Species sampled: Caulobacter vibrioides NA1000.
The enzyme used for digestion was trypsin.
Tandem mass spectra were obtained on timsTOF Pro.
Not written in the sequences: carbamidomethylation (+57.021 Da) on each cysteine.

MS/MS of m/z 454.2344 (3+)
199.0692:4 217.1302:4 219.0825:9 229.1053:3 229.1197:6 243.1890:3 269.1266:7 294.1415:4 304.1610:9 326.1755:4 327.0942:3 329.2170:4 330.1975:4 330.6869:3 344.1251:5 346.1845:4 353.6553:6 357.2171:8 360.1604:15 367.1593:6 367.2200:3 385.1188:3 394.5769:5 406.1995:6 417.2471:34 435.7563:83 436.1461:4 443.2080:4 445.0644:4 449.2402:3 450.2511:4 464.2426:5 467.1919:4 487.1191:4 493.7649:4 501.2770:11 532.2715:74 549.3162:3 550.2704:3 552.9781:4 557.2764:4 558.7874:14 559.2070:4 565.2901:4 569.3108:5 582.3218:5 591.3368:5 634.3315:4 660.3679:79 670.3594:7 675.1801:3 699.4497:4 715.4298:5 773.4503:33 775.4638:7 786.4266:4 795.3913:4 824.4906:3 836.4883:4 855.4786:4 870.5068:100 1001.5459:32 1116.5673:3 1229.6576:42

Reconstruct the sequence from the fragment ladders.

Charge 3+ and m/z 454.2344 put the neutral mass of the precursor at 1359.681 Da.

Here is the y series, read from the C-terminus and starting from water plus a proton (19.018):
y2 304.1610: +285.1432 = maybe E + R, or V + W; order not shown
y3 417.2471: +113.0861 = L/I
y4 532.2715: +115.0244 = D
y5 660.3679: +128.0964 = K
y6 773.4503: +113.0824 = L/I
y7 870.5068: +97.0565 = P
y8 1001.5459: +131.0391 = M
y9 1116.5673: +115.0214 = D
y10 1229.6576: +113.0903 = L/I
Delta (MH+ - last y): 131.03 = M

Partial sequence: MLDMPLKDL[285.1432]. L stands for leucine or isoleucine, which have the same mass.

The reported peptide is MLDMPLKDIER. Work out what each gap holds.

285.1432 Da is ER, whose residues add up to 285.144.
Whole peptide: calculated 1359.689 Da, measured 1359.681.

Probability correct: 0.99
Labelled peaks: 229.12: int LD | 304.16: y2 | 330.69: y5^2+ | 344.13: int DMP | 360.16: b3 | 417.25: y3 | 435.76: y7^2+ | 501.28: y8^2+ | 532.27: y4 | 550.27: y9-NH3^2+ | 558.79: y9^2+ | 660.37: y5 | 773.45: y6 | 870.51: y7 | 1001.55: y8 | 1116.57: y9 | 1229.66: y10